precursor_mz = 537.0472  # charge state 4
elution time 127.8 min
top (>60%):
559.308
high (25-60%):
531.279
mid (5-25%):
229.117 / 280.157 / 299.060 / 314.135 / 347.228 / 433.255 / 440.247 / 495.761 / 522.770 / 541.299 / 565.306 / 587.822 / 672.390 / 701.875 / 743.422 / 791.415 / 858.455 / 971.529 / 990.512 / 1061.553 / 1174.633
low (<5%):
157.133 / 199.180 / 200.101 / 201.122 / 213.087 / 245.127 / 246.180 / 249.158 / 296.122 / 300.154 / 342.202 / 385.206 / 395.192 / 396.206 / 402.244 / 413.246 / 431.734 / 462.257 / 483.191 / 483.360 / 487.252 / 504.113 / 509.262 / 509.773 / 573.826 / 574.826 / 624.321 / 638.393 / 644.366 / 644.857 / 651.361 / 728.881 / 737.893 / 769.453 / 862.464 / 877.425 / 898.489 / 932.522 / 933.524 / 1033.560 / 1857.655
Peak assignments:
internal AQ 200.101
internal TV 201.122
internal PD 213.087
internal ID 229.117
internal PF 245.127
y2 246.180
a2 249.158
y5(2+) 280.157
internal PDT-H2O 296.122
internal IDA 300.154
internal PDT 314.135
internal LID 342.202
y3 347.228
b7(2+) 431.734
b3 433.255
y4 462.257
b8-NH3(2+) 487.252
b8(2+) 495.761
b9-NH3(2+) 522.770
b9(2+) 531.279
y5-H2O 541.299
y5 559.308
b10(2+) 587.822
b11(2+) 644.366
y6 672.390
b12(2+) 701.875
b13-NH3(2+) 728.881
y7 743.422
b6 791.415
y8 858.455
b7 862.464
y9 971.529
b8 990.512
a9 1033.560
b9 1061.553
b10 1174.633
Call: LYRPFNAQALIDAIPDTVK - very strong, 99%
Elemental formula: C99H157N25O28 | Theoretical neutral mass: 2144.1630 Da | Precursor error: -1.5 ppm | Intensity explained: 81% | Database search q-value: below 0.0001 | Source protein: Pyruvate:ferredoxin (Flavodoxin) oxidoreductase (nifJ, A0ABV1D9L2) | Species: Enterocloster hominis | Order not fixed by the main ion series: L1-R3, P4-N6, V18-K19

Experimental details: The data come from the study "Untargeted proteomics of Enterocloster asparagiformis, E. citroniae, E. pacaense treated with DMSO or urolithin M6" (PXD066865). Recorded for this sample: material: cell lysate; treatment: vehicle (DMSO); time: 4 h. Digestion protease: trypsin. Instrument of acquisition: Orbitrap Fusion.